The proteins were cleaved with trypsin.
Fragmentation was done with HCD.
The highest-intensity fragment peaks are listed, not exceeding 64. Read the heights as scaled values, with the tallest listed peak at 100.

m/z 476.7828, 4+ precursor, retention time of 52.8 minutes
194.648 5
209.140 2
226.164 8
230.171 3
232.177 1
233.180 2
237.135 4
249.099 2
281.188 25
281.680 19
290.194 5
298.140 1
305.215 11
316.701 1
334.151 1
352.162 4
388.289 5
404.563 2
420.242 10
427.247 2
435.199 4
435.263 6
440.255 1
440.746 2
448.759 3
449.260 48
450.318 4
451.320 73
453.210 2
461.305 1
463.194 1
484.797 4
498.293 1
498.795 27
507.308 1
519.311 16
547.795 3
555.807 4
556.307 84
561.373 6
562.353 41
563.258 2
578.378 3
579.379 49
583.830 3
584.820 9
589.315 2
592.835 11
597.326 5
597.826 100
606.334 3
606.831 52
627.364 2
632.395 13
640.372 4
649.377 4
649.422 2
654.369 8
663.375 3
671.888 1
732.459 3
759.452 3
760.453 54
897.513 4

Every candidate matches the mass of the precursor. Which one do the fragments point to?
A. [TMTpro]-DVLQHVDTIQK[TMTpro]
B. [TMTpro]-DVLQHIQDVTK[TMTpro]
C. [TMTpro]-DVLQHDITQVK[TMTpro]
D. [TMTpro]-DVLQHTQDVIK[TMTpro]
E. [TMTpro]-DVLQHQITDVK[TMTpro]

Select A ([TMTpro]-DVLQHVDTIQK[TMTpro]). Matched b and y fragment ions: 14 for A, 8 for B, 8 for C, 8 for D and 8 for E.

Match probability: 99%
Interpreted peaks: 451.320 (y1); 226.164 (y1^2+); 579.379 (y2); 290.194 (y2^2+); 420.242 (b1); 519.311 (b2); 632.395 (b3); 760.453 (b4); 897.513 (b5); 449.260 (b5^2+); 498.795 (b6^2+); 556.307 (b7^2+); 606.831 (b8^2+); 663.375 (b9^2+); 561.373 (y2-H2O); 562.353 (y2-NH3); 281.680 (y2-NH3^2+); 440.255 (b5-H2O^2+); 440.746 (b5-NH3^2+); 547.795 (b7-NH3^2+); 597.826 (b8-H2O^2+); 654.369 (b9-H2O^2+); 732.459 (a4); 209.140 (internal HV-CO); 237.135 (internal HV); 352.162 (internal HVD); 453.210 (internal HVDT); 305.215 (tag ion)